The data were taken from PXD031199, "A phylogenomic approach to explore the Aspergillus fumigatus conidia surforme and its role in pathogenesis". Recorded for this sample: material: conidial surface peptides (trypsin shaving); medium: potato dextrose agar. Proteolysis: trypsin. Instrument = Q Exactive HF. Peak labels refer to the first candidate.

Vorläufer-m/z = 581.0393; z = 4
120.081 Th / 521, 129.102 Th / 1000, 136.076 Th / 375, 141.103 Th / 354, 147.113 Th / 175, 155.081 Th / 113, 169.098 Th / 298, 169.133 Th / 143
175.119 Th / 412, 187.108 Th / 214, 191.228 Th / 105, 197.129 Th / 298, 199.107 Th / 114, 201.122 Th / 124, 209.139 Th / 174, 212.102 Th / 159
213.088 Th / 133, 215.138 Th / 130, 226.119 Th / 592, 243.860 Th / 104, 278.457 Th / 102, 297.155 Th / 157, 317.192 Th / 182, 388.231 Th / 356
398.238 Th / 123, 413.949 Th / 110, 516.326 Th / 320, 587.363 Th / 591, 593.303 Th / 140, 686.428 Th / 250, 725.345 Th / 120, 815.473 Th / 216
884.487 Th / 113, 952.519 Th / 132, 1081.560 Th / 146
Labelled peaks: y1 (175.119) | y3 (317.192) | y4 (388.231) | y5 (516.326) | y6 (587.363) | y7 (686.428) | y8 (815.473) | y9 (952.519) | y10 (1081.560) | b2 (169.098) | b3 (297.155) | a2 (141.103)
Peptide: APQLTSQM[+15.9949]THEEHEVAKAAAR (high, 98%)
Mods: oxidation on M8 | Error: +2.2 ppm | Measured neutral mass: 2320.128 Da